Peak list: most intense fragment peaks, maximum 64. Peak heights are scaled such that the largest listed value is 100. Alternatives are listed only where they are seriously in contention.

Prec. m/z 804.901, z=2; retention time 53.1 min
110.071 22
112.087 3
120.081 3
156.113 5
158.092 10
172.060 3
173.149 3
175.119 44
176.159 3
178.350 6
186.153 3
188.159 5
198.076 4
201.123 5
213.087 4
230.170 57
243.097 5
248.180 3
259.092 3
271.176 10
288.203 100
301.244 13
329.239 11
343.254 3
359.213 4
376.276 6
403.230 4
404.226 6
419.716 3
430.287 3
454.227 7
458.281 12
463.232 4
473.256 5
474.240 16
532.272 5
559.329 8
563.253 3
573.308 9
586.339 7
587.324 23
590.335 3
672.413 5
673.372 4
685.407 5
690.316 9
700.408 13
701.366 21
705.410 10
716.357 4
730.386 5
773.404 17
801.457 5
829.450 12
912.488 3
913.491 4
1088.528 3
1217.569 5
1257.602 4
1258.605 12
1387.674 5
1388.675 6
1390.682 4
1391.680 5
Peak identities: 112.087 immonium R-NH3 | 158.092 y1-NH3 | 175.119 y1 | 230.170 tag ion | 259.092 int EE | 271.176 y2-NH3 | 288.203 y2 | 301.244 a1 | 329.239 b1 | 403.230 y3 | 430.287 a2 | 458.281 b2 | 532.272 y4 | 559.329 a3 | 587.324 b3 | 672.413 a4 | 700.408 b4 | 716.357 y6-CH4SO | 801.457 a5 | 829.450 b5 | 912.488 b6-CH4SO | 1257.602 b9-CH4SO
Candidates, best first:
#1 (+229.16)-VEELEM(+15.99)TEDIR (confident, 99%)
PTMs: a TMT 6/10/11-plex tag on the N-terminus and oxidation on M6 | Molecular formula: C64[13C]4H114N15[15N]O26S | Calculated mass: 1607.7915 Da | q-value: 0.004 | Order not fixed by the main ion series: M6-T7

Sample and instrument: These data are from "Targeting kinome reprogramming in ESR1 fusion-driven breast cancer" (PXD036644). Species listed for the study: Homo sapiens and Mus musculus. Recorded for this sample: material: patient-derived xenograft tumor; clinical group: ER-positive breast cancer; fraction: 05. Enzyme: trypsin. The spectra come from LTQ Orbitrap, and fragmentation was by HCD.